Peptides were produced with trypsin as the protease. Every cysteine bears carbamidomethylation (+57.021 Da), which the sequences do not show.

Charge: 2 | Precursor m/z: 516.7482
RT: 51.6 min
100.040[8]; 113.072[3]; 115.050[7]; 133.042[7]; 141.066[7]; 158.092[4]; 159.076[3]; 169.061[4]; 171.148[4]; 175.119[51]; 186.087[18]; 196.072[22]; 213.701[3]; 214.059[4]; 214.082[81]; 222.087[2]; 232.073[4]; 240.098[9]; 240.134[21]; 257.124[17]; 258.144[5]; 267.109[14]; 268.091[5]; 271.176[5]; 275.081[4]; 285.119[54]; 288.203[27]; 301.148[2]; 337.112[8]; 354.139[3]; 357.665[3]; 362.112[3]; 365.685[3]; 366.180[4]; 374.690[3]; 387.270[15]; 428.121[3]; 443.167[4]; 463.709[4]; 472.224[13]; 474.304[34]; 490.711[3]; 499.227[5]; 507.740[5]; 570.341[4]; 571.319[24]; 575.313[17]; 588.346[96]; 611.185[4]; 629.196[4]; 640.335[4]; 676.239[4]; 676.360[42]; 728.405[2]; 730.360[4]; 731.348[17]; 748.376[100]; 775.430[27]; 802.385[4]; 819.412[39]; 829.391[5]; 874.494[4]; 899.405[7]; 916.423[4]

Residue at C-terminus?
Arginine (R)

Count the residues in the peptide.
Residue count: 9.

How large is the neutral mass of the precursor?
1031.482 Da, calculated as (m/z − 1.00728) × 2.

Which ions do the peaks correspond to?
100.040	b1
133.042	C(cam) immonium
158.092	y1-17
175.119	y1
186.087	a2
196.072	b2-18
214.082	b2
232.073	internal AC
257.124	a3
267.109	b3-18
268.091	b3-17
271.176	y2-17
275.081	internal CN
285.119	b3
288.203	y2
301.148	internal NSV
362.112	internal CNS
365.685	y6-18^2
366.180	y6-17^2
374.690	y6^2
387.270	y3
428.121	b4-17
474.304	y4
507.740	precursor-18^2
570.341	y5-18
571.319	y5-17
588.346	y5
629.196	b6-17
730.360	y6-18
731.348	y6-17
748.376	y6
802.385	y7-17
819.412	y7
916.423	y8-17

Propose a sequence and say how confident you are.
(fo)-ANACNSVIR
Confidence: fairly high, 85%
Alternative assignments: something unlisted [very low, 15%]

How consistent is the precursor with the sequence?
The calculated value is m/z 516.7482, and the resulting error is 0.0 ppm.

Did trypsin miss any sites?
Zero missed sites.

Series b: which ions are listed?
b1, b2 and b3.